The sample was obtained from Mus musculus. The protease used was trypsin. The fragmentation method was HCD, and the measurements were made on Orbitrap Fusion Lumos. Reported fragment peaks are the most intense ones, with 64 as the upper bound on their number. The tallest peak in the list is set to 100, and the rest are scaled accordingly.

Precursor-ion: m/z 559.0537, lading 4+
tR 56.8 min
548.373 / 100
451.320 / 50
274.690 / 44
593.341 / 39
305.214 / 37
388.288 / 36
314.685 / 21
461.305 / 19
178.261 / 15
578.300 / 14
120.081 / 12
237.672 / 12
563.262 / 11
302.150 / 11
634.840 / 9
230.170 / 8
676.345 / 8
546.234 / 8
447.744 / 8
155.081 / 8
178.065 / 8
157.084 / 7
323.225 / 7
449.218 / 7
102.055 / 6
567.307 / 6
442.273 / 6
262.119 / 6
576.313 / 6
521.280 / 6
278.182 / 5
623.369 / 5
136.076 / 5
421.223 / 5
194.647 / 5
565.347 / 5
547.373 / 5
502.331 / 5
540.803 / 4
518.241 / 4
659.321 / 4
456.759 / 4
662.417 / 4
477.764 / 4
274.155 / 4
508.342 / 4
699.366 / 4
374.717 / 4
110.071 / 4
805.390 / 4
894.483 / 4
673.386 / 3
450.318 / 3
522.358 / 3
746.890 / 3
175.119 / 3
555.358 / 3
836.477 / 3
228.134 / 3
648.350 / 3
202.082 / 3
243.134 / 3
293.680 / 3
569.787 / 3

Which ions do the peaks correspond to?
Imm-E = 102.055, Imm-F = 120.081, int PG = 155.081, int SN = 202.082, int NL = 228.134, int LE = 243.134, int FN = 262.119, y2^2+ = 274.690, int PGF = 302.150, intact tag = 305.214, b5^2+ = 447.744, int PGFF = 449.218, y1 = 451.320, b6^2+ = 521.280, y2 = 548.373, int PGFFN = 563.262, a2 = 565.347, b7-NH3^2+ = 569.787, b2-NH3 = 576.313, b7^2+ = 578.300, b2 = 593.341, b8^2+ = 634.840, y3 = 662.417, int PGFFNL = 676.345, b9^2+ = 699.366, y5 = 836.477, b5 = 894.483

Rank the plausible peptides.
C(+57.02)K(+304.21)PGFFNLESSNPK(+304.21), probability 99%